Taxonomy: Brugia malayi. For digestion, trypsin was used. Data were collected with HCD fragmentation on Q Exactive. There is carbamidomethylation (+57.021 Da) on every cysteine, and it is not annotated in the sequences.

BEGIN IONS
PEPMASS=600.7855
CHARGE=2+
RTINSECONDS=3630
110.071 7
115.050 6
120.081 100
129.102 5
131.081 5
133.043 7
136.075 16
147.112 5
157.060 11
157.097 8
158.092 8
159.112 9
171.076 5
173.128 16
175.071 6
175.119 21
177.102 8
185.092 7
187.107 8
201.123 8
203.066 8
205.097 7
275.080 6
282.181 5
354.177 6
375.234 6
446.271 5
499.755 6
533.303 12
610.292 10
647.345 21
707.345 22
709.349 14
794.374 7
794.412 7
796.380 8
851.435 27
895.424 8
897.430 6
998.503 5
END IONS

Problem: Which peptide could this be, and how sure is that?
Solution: SDFGFNSASIR
Reliability: 0.99

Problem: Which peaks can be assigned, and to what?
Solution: imm(F) 120.081 | y1-17 158.092 | internal-SI-28 173.128 | a2 175.071 | y1 175.119 | internal-FG-28 177.102 | internal-SI 201.123 | b2 203.066 | internal-FG 205.097 | y3 375.234 | y4 446.271 | y9^2 499.755 | y5 533.303 | y6 647.345 | y7 794.412 | y8 851.435 | y9 998.503

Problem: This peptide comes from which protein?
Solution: BMA-XBX-6 (Bma-xbx-6, A0A0H5S2V2), residues 66 to 76.

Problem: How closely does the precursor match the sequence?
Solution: A theoretical m/z of 600.7858 puts the error at -0.5 ppm.